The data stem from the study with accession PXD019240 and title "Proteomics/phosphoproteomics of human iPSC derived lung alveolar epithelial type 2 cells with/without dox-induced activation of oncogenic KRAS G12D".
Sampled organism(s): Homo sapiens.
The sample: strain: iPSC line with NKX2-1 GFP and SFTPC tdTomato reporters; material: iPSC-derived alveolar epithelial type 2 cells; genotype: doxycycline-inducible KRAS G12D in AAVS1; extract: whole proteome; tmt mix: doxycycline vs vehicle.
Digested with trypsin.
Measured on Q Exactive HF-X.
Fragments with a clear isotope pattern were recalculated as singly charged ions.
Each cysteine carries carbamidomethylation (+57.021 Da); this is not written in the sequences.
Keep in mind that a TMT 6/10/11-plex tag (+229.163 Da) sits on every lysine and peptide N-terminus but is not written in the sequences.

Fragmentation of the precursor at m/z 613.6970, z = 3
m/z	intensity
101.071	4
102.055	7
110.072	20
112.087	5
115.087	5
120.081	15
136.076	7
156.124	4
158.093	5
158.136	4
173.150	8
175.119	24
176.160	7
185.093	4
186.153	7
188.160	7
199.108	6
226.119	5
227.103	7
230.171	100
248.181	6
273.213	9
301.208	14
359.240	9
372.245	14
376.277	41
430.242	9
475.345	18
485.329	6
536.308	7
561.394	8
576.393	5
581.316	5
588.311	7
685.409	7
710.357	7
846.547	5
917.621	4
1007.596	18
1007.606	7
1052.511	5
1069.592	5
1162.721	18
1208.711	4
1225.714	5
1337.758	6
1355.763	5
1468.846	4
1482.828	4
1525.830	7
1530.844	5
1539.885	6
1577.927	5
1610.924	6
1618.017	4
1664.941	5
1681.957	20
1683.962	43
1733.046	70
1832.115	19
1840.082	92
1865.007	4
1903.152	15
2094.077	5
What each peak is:
- 102.055: Imm-E
- 120.081: Imm-F
- 230.171: intact tag
- 273.213: a1
- 301.208: b1
- 372.245: b2
- 376.277: y1
- 485.329: b3
- 536.308: y2
- 685.409: b5
- 1007.606: y4
- 1225.714: y6
Peptide candidates:
1. AAIEAFNKCK (99%)
Mods: only the fixed ones | Molecular formula: C74[13C]12H142N17[15N]3O21S | Bonds covered: 8 of 9 | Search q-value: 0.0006 | Protein's organism: Homo sapiens | Observed mass: 1838.069 Da | Order taken from the database: N7-K8